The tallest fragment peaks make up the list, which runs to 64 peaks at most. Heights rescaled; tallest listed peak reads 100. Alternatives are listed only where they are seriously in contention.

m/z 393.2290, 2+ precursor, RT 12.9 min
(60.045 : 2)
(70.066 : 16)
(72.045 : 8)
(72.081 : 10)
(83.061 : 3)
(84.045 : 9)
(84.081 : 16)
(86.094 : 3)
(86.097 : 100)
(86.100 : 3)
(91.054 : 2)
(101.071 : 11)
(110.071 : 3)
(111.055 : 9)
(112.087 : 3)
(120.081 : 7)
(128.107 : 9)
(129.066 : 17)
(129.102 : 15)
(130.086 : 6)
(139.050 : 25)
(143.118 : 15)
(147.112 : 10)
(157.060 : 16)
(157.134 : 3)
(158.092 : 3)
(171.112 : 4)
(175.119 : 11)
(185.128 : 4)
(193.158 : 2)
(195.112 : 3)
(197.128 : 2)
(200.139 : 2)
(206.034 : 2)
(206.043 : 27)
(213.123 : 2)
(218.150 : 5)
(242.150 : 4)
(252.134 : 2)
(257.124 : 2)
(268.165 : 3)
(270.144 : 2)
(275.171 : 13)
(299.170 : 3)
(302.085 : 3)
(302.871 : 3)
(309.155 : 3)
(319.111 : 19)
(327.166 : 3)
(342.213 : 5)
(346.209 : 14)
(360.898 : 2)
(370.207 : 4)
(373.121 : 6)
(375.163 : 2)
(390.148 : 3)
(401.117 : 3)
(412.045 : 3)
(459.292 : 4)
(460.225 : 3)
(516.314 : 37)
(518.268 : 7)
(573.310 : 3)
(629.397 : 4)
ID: (ac)-GGLGLAGAK
Chance of being right: 80%
Observed mass: 784.443 Da
Labelled peaks:
147.112  y1 +K
218.150  y2 +A
275.171  y3 +G
346.209  y4 +A
459.292  y5 +L
516.314  y6 +G
629.397  y7 +L
157.060  b2 +(ac)-GG
270.144  b3 +L
327.166  b4 +G
129.102  y1-H2O
130.086  y1-NH3
200.139  y2-H2O
139.050  b2-H2O
252.134  b3-H2O
309.155  b4-H2O
72.045  a1
129.066  a2
242.150  a3
299.170  a4
143.118  int. GL-CO
157.134  int. LA-CO
171.112  int. GL
185.128  int. LA
84.081  imm. K-NH3
86.097  imm. L/I

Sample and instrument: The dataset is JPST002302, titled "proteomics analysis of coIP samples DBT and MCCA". Sample organism: Mus musculus. Sample conditions: treatment: IgG control pull-down. Proteins were cut into peptides with trypsin. Peptides were fragmented with HCD and the spectra were recorded on Q Exactive.